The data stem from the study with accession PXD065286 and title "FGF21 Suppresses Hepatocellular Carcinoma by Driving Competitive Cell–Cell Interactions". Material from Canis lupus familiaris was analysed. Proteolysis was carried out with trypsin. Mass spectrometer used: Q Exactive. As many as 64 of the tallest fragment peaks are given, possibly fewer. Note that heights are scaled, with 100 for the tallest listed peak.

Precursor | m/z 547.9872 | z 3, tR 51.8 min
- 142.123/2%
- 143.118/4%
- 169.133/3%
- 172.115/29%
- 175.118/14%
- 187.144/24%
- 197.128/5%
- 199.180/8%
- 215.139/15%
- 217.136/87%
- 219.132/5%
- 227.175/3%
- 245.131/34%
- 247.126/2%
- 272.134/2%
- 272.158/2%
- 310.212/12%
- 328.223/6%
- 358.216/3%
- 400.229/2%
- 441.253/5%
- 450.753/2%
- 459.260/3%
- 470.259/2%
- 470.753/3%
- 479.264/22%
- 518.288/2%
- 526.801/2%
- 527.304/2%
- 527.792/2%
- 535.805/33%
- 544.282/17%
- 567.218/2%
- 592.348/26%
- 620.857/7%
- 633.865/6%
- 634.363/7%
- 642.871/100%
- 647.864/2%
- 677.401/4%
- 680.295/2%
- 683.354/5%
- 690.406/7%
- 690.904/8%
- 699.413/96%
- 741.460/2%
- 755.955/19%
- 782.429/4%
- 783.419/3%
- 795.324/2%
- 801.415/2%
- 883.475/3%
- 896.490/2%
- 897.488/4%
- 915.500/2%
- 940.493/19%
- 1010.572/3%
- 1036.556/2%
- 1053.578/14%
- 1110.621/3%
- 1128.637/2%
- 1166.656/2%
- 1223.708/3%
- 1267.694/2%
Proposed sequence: MLITILGTVRPSANR, confident
Modifications: none
Chemical formula: C71H128N22O20S
Calculated mass: 1640.9396 Da
Precursor mass error: +0.1 ppm
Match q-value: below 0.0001
Observed mass: 1640.940 Da
Residues the ladder does not order: V9-R10, P11-A13
Annotated peaks:
- 142.123/2% [unknown]
- 143.118/4% [unknown]
- 169.133/3% [unknown]
- 172.115/29% [unknown]
- 175.118/14% [y1]
- 187.144/24% [int(IT-CO)]
- 197.128/5% [int(IT-H2O)]
- 199.180/8% [int(LI-CO)]
- 215.139/15% [int(IT)]
- 217.136/87% [a2]
- 219.132/5% [unknown]
- 227.175/3% [int(LI)]
- 245.131/34% [b2]
- 247.126/2% [unknown]
- 272.134/2% [y2-NH3]
- 272.158/2% [int(LGT)]
- 310.212/12% [int(LIT-H2O)]
- 328.223/6% [int(LIT)]
- 358.216/3% [b3]
- 400.229/2% [y7^2]
- 441.253/5% [b4-H2O]
- 450.753/2% [y8^2]
- 459.260/3% [b4]
- 470.259/2% [y9-H2O^2]
- 470.753/3% [y9-NH3^2]
- 479.264/22% [y9^2]
- 518.288/2% [unknown]
- 526.801/2% [y10-H2O^2]
- 527.304/2% [y10-H2O^2 iso1]
- 527.792/2% [unknown]
- 535.805/33% [y10^2]
- 544.282/17% [y5]
- 567.218/2% [unknown]
- 592.348/26% [y11^2]
- 620.857/7% [unknown]
- 633.865/6% [y12-H2O^2]
- 634.363/7% [y12-NH3^2]
- 642.871/100% [y12^2]
- 647.864/2% [unknown]
- 677.401/4% [b13^2]
- 680.295/2% [unknown]
- 683.354/5% [y6-NH3]
- 690.406/7% [y13-H2O^2]
- 690.904/8% [y13-NH3^2]
- 699.413/96% [y13^2]
- 741.460/2% [unknown]
- 755.955/19% [y14^2]
- 782.429/4% [y7-NH3]
- 783.419/3% [unknown]
- 795.324/2% [unknown]
- 801.415/2% [unknown]
- 883.475/3% [y8-NH3]
- 896.490/2% [unknown]
- 897.488/4% [unknown]
- 915.500/2% [unknown]
- 940.493/19% [y9-NH3]
- 1010.572/3% [unknown]
- 1036.556/2% [unknown]
- 1053.578/14% [y10-NH3]
- 1110.621/3% [unknown]
- 1128.637/2% [unknown]
- 1166.656/2% [y11-NH3]
- 1223.708/3% [unknown]
- 1267.694/2% [unknown]